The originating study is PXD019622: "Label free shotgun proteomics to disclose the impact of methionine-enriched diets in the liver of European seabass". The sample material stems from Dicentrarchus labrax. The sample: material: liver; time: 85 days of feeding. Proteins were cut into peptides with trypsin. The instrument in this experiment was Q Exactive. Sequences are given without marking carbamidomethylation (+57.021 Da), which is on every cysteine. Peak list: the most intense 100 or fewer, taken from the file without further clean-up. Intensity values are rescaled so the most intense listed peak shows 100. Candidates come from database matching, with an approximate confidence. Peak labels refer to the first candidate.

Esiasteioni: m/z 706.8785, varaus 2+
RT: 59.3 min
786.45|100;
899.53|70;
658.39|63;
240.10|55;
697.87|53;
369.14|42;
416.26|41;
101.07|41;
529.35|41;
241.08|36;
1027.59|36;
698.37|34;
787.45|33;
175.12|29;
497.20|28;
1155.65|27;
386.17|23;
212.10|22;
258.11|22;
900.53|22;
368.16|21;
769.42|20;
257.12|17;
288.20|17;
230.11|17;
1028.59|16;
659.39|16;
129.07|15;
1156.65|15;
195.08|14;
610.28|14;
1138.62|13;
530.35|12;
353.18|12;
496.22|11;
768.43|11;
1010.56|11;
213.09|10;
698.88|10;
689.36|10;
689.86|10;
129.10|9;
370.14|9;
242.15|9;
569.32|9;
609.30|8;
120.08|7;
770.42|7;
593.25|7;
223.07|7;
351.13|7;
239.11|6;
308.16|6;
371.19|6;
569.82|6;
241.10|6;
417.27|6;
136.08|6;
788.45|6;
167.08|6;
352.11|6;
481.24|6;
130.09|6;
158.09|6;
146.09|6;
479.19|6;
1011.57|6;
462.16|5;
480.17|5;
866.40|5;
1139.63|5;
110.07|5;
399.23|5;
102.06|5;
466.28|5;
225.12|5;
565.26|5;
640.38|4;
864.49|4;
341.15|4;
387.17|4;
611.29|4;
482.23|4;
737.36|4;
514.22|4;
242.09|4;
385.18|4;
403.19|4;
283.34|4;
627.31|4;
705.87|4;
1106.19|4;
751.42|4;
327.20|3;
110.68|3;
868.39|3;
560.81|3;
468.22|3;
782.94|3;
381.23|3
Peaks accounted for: 175.12 y1 | 288.20 y2 | 416.26 y3 | 529.35 y4 | 658.39 y5 | 786.45 y6 | 899.53 y7 | 1027.59 y8 | 1155.65 y9 | 258.11 b2 | 386.17 b3 | 514.22 b4 | 627.31 b5 | 158.09 y1-NH3 | 399.23 y3-NH3 | 640.38 y5-H2O | 768.43 y6-H2O | 769.42 y6-NH3 | 1010.56 y8-NH3 | 1138.62 y9-NH3 | 569.32 y9-H2O++ | 240.10 b2-H2O | 241.08 b2-NH3 | 368.16 b3-H2O | 369.14 b3-NH3 | 496.22 b4-H2O | 497.20 b4-NH3 | 609.30 b5-H2O | 610.28 b5-NH3 | 737.36 b6-H2O | 866.40 b7-H2O | 101.07 a1 | 230.11 a2 | 697.87 p-H2O++ | 242.15 internal QL | 257.12 internal QQ | 353.18 internal LQE-H2O | 371.19 internal LQE | 102.06 imm(E) | 241.10 b2-H2O 13C | 242.09 b2-NH3 13C | 370.14 b3-NH3 13C | 387.17 b3 13C | 417.27 y3 13C | 530.35 y4 13C | 569.82 y9-H2O++ 13C | 611.29 b5-NH3 13C | 659.39 y5 13C | 698.37 p-H2O++ 13C | 698.88 p-H2O++ 13C2 | 770.42 y6-NH3 13C | 787.45 y6 13C | 788.45 y6 13C2 | 900.53 y7 13C | 1011.57 y8-NH3 13C | 1028.59 y8 13C | 1139.63 y9-NH3 13C | 1156.65 y9 13C
Assignment: QEQQLQEIQLR, probability 99%
PTMs: none; Precursor mass error: +0.4 ppm; Share of listed intensity explained: 82%; Measured neutral mass: 1411.742 Da; Residues the ladder does not order: Q1-E2